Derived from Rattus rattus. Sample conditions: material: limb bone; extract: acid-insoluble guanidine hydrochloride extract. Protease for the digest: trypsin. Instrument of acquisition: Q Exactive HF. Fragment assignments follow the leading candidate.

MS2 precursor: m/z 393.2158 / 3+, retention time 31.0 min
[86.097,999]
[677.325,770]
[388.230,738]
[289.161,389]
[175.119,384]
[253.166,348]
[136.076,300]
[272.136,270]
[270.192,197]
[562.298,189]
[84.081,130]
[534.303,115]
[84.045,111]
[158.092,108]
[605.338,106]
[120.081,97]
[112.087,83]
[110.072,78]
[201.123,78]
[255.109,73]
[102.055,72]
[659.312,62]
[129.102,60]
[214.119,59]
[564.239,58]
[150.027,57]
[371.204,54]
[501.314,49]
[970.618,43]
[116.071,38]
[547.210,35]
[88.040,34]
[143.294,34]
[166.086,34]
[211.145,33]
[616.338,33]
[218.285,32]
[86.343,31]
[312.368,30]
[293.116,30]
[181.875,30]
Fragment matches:
84.045  Imm-E-18
86.097  Imm-L/I
88.040  Imm-D
102.055  Imm-E
112.087  Imm-R-17
136.076  Imm-Y
158.092  y1-17
175.119  y1
214.119  internal-VN
253.166  b2-17
270.192  b2
272.136  y2-17
289.161  y2
371.204  y3-17
388.230  y3
501.314  y4
534.303  a4
562.298  b4
564.239  internal-RYED
616.338  y5
659.312  b5-18
677.325  b5
ID: LRYEDIVNR 0.99
Modifications: none; Elemental formula: C51H84N16O16; Error: +0.4 ppm; Intensity explained: 84%; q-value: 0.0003; Order taken from the database: L1-R2, Y3-E4